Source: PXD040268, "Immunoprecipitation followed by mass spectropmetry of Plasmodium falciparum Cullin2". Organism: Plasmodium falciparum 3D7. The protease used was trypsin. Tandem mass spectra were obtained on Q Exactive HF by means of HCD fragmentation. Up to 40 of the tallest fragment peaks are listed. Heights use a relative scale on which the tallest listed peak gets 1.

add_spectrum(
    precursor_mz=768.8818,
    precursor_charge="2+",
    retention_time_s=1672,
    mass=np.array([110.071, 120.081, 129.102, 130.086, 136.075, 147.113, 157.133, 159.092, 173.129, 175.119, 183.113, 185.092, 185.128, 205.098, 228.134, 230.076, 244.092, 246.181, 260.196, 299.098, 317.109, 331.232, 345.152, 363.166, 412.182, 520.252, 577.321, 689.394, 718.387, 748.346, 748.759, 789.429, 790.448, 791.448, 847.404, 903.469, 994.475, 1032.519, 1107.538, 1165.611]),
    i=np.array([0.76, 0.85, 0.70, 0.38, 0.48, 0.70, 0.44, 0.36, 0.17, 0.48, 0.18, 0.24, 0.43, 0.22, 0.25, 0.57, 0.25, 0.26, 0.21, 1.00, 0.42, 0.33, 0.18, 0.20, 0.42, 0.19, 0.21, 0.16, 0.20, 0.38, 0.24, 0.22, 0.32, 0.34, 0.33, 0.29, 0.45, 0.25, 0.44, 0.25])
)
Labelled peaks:
147.113: y_1+ +K
246.181: y_2+ +V
520.252: y_4+ +C(cam)N
748.346: y_6+ +NN
847.404: y_7+ +V
994.475: y_8+ +F
230.076: b_2+ +DN
317.109: b_3+ +S
789.429: b_7+
903.469: b_8+ +N
129.102: y_1-H2O+
130.086: y_1-NH3+
299.098: b_3-H2O+
412.182: b_4-H2O+
120.081: immonium F
Best candidate: DNSILFVNNC(cam)NVK - 99%
Molecular formula: C65H105N19O22S
Calculated mass: 1535.7402 Da
Error: +5.7 ppm
Intensity explained: 48%
Source protein: WD repeat-containing protein, putative (PF3D7_1410300, Q8ILZ2)
Position in protein: 2638-2650